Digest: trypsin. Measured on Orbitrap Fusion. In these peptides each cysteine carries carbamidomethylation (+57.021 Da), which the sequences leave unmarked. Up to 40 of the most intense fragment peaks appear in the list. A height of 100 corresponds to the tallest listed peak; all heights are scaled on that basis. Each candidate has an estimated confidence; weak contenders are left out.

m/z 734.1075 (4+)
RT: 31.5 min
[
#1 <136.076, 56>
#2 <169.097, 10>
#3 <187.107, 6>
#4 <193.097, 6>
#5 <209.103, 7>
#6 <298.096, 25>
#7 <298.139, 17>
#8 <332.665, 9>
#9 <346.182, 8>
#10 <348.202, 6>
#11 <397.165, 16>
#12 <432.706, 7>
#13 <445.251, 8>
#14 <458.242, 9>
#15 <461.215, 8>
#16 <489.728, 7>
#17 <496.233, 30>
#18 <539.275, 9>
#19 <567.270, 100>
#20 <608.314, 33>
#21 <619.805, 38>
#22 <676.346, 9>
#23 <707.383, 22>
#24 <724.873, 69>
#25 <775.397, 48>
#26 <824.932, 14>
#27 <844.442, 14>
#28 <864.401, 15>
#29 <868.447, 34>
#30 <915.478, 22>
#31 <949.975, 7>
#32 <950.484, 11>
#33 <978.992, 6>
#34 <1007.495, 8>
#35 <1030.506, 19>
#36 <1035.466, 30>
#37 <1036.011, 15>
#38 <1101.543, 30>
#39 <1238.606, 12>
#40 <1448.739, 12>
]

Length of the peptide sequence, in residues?
Number of residues: 28.

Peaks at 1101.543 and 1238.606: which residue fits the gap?
Taking the difference yields 137.063, in agreement with histidine (H), residue mass 137.059.

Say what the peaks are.
136.076 is immonium Y; 169.097 is internal AP; 187.107 is internal SV; 209.103 is internal HA; 298.096 is b2+; 298.139 is internal PAE; 332.665 is b6++; 346.182 is y3+; 348.202 is internal PLH; 397.165 is b3+; 432.706 is b8++; 445.251 is y4+; 458.242 is y8++; 461.215 is b9++; 489.728 is b10++; 496.233 is b4+; 539.275 is a5+; 567.270 is b5+; 608.314 is y5+; 619.805 is y11++; 676.346 is y12++; 707.383 is y6+; 724.873 is y13++; 775.397 is y14++; 824.932 is y15++; 844.442 is y7+; 864.401 is b8+; 868.447 is y16++; 915.478 is y8+; 949.975 is y17++; 950.484 is y17++ 13C; 1030.506 is y9+; 1035.466 is b11+; 1101.543 is y10+; 1238.606 is y11+; 1448.739 is y13+

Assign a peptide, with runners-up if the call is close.
- HCVVAPAEGGGYSVTPLHADAHVYVNGR (99%)

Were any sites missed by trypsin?
It has none.

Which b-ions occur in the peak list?
b2, b3, b4, b5, b6, b8, b9, b10 and b11.

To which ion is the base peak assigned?
Identity of m/z 567.270: b5+ - the first 5 residues (HCVVA), charge 1+.